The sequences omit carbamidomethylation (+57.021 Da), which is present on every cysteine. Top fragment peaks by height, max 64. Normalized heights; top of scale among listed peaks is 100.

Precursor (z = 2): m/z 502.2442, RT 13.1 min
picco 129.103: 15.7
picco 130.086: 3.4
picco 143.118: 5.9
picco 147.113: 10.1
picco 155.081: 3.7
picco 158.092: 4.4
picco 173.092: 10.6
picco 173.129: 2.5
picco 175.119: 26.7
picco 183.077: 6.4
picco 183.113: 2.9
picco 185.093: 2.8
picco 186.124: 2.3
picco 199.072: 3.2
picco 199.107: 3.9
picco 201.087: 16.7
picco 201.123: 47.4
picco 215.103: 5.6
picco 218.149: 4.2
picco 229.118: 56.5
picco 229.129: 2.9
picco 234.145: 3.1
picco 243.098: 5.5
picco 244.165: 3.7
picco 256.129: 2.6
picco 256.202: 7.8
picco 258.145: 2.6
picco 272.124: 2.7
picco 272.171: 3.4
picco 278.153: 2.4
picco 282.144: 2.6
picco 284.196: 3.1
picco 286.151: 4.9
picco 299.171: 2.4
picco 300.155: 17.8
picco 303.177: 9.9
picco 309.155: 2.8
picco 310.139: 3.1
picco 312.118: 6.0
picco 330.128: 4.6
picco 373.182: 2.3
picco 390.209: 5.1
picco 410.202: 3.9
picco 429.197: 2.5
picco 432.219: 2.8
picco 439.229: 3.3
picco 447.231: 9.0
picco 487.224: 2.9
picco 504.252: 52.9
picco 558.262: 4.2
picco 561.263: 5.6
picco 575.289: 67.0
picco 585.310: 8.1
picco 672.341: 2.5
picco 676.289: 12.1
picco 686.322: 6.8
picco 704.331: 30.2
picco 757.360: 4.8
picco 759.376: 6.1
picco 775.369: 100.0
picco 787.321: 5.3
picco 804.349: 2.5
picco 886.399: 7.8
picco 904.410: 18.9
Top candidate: VEAEAGGSGAR (prob. 99%)
Modifications: none
Monoisotopic mass: 1002.4730 Da
Error: +0.8 ppm
Order not shown by the fragments: G9-A10
Annotated peaks: {"158.092": "y1-NH3", "173.092": "int EA-CO", "175.119": "y1", "183.077": "int EA-H2O", "201.087": "int EA", "201.123": "a2", "229.118": "b2", "229.129": "y2-NH3", "272.124": "int AEA", "282.144": "b3-H2O", "286.151": "y3-NH3", "300.155": "b3", "303.177": "y3", "312.118": "int EAE-H2O", "330.128": "int EAE", "373.182": "y4-NH3", "390.209": "y4", "429.197": "b4", "447.231": "y5", "487.224": "y6-NH3", "504.252": "y6", "558.262": "y7-NH3", "575.289": "y7", "686.322": "y8-H2O", "704.331": "y8", "757.360": "y9-H2O", "775.369": "y9", "886.399": "y10-H2O", "904.410": "y10"}

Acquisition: The specimen is from Homo sapiens. Recorded for this sample: clinical group: histologically normal; time: adult; material: adrenal gland; extract: SDS-PAGE gel protein fractionation; method: gel fractionation, LTQ Orbitrap Elite; fraction: 14. Proteolysis was carried out with trypsin. Dissociation method: HCD.